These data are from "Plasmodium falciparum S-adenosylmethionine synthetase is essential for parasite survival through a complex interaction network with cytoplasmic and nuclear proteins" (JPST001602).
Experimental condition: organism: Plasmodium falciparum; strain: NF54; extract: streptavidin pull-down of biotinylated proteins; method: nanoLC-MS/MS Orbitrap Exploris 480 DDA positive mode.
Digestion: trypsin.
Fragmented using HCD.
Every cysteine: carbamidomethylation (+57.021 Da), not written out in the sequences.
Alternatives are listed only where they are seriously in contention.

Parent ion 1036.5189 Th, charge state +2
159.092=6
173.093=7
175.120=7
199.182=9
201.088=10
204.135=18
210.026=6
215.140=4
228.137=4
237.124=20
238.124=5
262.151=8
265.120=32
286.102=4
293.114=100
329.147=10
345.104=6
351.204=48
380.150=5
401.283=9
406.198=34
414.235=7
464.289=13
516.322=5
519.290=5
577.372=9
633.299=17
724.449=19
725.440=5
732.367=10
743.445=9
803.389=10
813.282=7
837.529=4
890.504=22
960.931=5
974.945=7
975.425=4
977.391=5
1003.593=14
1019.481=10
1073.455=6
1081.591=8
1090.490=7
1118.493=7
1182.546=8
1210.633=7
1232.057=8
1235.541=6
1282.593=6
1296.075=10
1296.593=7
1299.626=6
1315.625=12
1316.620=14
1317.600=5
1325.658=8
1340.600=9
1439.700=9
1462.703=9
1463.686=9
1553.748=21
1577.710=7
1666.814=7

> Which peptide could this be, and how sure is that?
YEIINNDEDEIFLIFGK
Match probability: 0.99

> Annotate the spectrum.
293.11  b2
351.20  y3
406.20  b3
265.12  a2
1553.75  y13
724.45  y6
204.14  y2
464.29  y4
577.37  y5
1439.70  y12
1081.59  y9
1325.66  y11
1666.81  y14
1210.63  y10
519.29  b4
837.53  y7